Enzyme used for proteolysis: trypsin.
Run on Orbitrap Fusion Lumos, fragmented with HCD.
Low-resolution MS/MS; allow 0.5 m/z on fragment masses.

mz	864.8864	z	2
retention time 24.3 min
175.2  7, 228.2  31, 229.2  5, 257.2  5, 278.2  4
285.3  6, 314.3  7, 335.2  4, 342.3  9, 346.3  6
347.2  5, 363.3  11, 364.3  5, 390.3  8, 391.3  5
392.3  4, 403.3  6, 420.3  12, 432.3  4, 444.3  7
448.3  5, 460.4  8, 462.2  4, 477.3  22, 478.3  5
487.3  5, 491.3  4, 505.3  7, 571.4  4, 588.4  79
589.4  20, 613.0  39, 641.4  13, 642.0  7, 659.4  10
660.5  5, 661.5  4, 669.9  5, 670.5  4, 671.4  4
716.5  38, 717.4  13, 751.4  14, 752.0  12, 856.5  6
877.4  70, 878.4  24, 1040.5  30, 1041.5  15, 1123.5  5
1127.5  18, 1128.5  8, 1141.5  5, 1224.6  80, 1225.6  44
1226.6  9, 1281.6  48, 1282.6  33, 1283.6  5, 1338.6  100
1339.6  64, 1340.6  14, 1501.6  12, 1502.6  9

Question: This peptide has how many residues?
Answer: 17 residues long.

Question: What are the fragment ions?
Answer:
1338.6  y13
1224.6  y11
588.4  y5
877.4  y8
1281.6  y12
1225.6  y11 isotope
613.0  y11 2+
716.5  y7
1282.6  y12 isotope
228.2  b3
1040.5  y9
878.4  y8 isotope
477.3  a6
589.4  y5 isotope
1127.5  y10
1041.5  y9 isotope
751.4  y14 2+
641.4  y6-H2O or y12 2+
717.4  y7 isotope
420.3  a5
1501.6  y14
363.3  a4
659.4  y6
1502.6  y14 isotope
1128.5  y10 isotope
390.3  y3
505.3  b6
175.2  y1
285.3  y2-H2O
448.3  b5
669.9  y13 2+
660.5  y6 isotope
1141.5  b12
1123.5  b12-H2O
487.3  b6-H2O
571.4  y5-NH3
491.3  y4

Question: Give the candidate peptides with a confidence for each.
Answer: GGLYGGPSYC(cm)GAPTSQR
Match probability: 0.99

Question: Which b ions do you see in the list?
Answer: b3, b5, b6 and b12.

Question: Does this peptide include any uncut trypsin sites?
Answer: It has none.

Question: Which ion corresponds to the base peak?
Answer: The peak at m/z 1338.6 is assigned to y13, which represents the last 13 residues (GGPSYCGAPTSQR), charge 1+.